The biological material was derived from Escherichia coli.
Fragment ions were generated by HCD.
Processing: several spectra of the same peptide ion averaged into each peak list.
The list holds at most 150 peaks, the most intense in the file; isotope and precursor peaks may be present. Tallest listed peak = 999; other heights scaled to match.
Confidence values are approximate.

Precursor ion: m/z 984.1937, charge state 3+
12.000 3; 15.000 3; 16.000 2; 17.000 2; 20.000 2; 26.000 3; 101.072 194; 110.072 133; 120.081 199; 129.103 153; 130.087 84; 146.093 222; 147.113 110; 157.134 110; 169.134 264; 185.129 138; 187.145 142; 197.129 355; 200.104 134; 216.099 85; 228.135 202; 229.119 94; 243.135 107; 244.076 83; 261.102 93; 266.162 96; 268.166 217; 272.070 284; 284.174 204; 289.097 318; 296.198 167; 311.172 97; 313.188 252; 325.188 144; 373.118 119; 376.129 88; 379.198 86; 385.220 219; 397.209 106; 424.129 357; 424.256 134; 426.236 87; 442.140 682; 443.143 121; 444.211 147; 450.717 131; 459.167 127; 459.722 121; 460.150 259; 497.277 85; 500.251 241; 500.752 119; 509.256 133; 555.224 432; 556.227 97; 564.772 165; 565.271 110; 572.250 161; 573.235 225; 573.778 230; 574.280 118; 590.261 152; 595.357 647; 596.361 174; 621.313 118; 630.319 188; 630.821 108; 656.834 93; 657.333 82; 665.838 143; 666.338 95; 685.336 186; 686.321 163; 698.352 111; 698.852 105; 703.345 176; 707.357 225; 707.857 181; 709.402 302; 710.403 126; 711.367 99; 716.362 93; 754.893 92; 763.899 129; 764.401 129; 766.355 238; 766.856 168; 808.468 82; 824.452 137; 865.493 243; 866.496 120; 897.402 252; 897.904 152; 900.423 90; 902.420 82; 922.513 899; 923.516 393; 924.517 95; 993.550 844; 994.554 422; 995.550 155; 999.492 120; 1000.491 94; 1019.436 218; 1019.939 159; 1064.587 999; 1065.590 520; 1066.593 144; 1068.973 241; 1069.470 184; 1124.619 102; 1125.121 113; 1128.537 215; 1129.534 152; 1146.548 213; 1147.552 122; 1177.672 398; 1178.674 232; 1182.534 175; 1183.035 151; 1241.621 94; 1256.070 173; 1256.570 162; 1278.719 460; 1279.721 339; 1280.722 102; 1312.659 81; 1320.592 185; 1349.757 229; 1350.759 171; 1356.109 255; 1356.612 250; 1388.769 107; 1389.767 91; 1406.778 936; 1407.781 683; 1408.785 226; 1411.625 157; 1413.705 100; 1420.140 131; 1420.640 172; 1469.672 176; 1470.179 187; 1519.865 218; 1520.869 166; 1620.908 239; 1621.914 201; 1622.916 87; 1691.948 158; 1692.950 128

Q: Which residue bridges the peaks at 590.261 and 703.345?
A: Between the peaks lies a gap of 113.084, matching leucine or isoleucine (L/I), for which the residue mass is 113.084.

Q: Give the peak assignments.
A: 147.113 y1 +K; 284.174 y2 +H; 385.220 y3 +T; 595.357 y5 +PL; 709.402 y6 +N; 808.468 y7 +V; 865.493 y8 +G; 922.513 y9 +G; 993.550 y10 +A; 497.277 y10²⁺; 1064.587 y11 +A; 1177.672 y12 +L; 1278.719 y13 +T; 1349.757 y14 +A; 1406.778 y15 +G; 1519.865 y16 +L; 1620.908 y17 +T; 1691.948 y18 +A; 1124.619 y23²⁺; 289.097 b2 +QC[+57.0215]; 376.129 b3 +S; 590.261 b5 +TL; 703.345 b6 +I; 1146.548 b10; 129.103 y1-H2O; 130.087 y1-NH3; 266.162 y2-H2O; 1388.769 y15-H2O; 272.070 b2-NH3; 459.167 b4-H2O; 460.150 b4-NH3; 572.250 b5-H2O; 573.235 b5-NH3; 685.336 b6-H2O; 686.321 b6-NH3; 900.423 b8-H2O; 999.492 b9-H2O; 1128.537 b10-H2O; 1241.621 b11-H2O; 1312.659 b12-H2O; 1413.705 b13-H2O; 101.072 a1; 261.102 a2; 157.134 internal-LA-CO; 185.129 internal-LA; 200.104 internal-AAG; 216.099 internal-NT; 228.135 internal-IN; 229.119 internal-VE; 243.135 internal-EL; 311.172 internal-VNP; 313.188 internal-LAAG; 325.188 internal-NPL; 424.256 internal-VNPL; 426.236 internal-NPLT; 444.211 internal-NTVE; 110.072 immonium H; 596.361 y5 isotope; 710.403 y6 isotope; 866.496 y8 isotope; 923.516 y9 isotope; 924.517 y9 2nd isotope; 994.554 y10 isotope; 995.550 y10 2nd isotope; 1000.491 b9-H2O isotope; 1065.590 y11 isotope; 1066.593 y11 2nd isotope; 1125.121 y23²⁺ isotope; 1129.534 b10-H2O isotope; 1147.552 b10 isotope; 1178.674 y12 isotope; 1279.721 y13 isotope; 1280.722 y13 2nd isotope; 1350.759 y14 isotope; 1389.767 y15-H2O isotope; 1407.781 y15 isotope; 1408.785 y15 2nd isotope; 1520.869 y16 isotope; 1621.914 y17 isotope; 1622.916 y17 2nd isotope; 1692.950 y18 isotope

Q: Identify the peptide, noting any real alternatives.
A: QC[+57.0215]STLINTVELATLGATLAAGGVNPLTHK (99%)

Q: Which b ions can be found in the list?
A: b2, b3, b5, b6 and b10.

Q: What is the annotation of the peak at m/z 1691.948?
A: The peak at m/z 1691.948 is y18: the last 18 residues (ATLGATLAAGGVNPLTHK), charge 1+.

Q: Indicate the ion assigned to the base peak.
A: At m/z 1064.587 the ion is y11, which denotes the last 11 residues (AAGGVNPLTHK), charge 1+.

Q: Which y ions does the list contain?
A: y1, y2, y3, y5, y6, y7, y8, y9, y10, y11, y12, y13, y14, y15, y16, y17, y18 and y23.